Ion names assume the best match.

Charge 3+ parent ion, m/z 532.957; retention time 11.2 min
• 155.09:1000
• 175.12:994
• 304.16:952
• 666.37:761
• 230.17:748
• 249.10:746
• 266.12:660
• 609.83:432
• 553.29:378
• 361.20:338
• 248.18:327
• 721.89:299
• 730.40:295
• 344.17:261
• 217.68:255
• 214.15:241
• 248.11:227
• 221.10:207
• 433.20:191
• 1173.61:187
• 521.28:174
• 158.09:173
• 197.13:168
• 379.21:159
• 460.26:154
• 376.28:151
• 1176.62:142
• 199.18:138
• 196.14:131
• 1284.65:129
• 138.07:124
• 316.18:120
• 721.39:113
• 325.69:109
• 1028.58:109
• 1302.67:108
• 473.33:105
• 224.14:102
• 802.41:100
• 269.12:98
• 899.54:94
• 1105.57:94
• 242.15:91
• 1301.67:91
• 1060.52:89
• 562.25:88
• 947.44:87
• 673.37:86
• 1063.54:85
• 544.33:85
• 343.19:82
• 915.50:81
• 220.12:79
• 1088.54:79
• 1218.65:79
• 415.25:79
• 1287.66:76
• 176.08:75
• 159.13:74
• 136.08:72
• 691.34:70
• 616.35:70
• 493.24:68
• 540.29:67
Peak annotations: y1 +R at 175.12, y2 +E at 304.16, y3 +E at 433.20, y4 +E at 562.25, y5^2+ +K(+229.16) at 460.26, y7 +GE at 1105.57, y7^2+ at 553.29, y8 +L at 1218.65, y8^2+ at 609.83, y9^2+ +L at 666.37, y10^2+ +Q at 730.40, b2 +HQ at 266.12, b3 +L at 379.21, y1-NH3 at 158.09, y7-NH3 at 1088.54, y10-H2O^2+ at 721.39, y10-NH3^2+ at 721.89, b2-H2O at 248.11, b2-NH3 at 249.10, b3-H2O at 361.20, QL-CO internal at 214.15, QL internal at 242.15, GEK(+229.16) internal at 544.33, EK(+229.16)E internal at 616.35, GEK(+229.16)E internal at 673.37, cleaved tag at 230.17
Best hit: HQLLGEK(+229.16)EEER
Confidence: very high, 99%
Mods: a TMT 6/10/11-plex tag on K7
Elemental formula: C65[13C]4H114N19[15N]O23
Calculated mass: 1595.8470 Da
Intensity explained: 61%
Bonds covered: 9 of 10
Source protein: glutathione transferase (B3VDE4)
Location: 83-93
Neutral mass: 1595.849 Da
Order taken from the database: G5-E6

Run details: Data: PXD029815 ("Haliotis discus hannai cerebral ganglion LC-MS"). organism=Haliotis discus hannai. Digested with trypsin. Instrument used: LTQ FT. Fragmentation used: HCD.